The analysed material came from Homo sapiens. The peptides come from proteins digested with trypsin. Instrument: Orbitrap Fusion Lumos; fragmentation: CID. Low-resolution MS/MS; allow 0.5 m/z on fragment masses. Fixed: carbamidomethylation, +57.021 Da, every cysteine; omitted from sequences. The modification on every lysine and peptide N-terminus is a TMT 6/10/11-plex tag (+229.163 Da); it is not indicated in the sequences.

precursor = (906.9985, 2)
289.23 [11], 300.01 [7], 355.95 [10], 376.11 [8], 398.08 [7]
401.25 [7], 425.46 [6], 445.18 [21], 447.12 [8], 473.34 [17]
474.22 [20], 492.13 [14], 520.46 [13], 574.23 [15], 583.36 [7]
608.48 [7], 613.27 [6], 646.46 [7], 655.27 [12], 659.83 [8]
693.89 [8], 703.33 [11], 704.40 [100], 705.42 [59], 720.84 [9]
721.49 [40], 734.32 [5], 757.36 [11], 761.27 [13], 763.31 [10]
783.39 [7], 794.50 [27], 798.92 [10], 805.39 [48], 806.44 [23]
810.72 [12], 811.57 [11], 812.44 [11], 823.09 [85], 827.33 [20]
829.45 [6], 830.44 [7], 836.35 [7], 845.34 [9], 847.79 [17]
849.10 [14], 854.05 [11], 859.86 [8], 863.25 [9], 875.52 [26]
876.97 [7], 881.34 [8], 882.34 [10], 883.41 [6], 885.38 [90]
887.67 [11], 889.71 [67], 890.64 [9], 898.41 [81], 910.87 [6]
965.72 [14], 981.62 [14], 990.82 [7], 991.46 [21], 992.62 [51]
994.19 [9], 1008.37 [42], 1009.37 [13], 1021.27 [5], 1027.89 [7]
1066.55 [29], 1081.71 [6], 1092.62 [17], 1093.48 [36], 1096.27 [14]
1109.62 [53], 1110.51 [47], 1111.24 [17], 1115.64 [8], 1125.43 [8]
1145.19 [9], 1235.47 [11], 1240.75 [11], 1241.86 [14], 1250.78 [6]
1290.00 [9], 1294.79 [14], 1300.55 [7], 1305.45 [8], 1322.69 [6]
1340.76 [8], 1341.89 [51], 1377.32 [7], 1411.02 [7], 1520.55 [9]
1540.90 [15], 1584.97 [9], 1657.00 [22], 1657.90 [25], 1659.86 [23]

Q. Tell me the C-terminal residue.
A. Lysine, K.

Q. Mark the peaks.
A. y1+ at 376.11 | y3+ at 520.46 | y5+ at 704.40 | y6+ at 805.39 | y7+ at 991.46 | y8+ at 1092.62 | y10+ at 1340.76 | b3+ at 473.34 | b4+ at 574.23 | b5+ at 721.49 | b7+ at 1008.37 | b8+ at 1109.62 | y10-H2O+ at 1322.69 | b5-H2O+ at 703.33 | a1+ at 289.23 | a3+ at 445.18 | p-H2O++ at 898.41 | y5+ 13C at 705.42 | y6+ 13C at 806.44 | b7+ 13C at 1009.37 | b8+ 13C at 1110.51

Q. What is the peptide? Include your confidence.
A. SGVTFTWTPSSGK
Estimated confidence: 99%

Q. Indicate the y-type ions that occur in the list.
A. y1, y3, y5, y6, y7, y8 and y10.

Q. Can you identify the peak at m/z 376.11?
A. Ion: y1+. m/z: 376.11. Corresponds to the last residue (K), charge 1+.

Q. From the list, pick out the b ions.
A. b3, b4, b5, b7 and b8.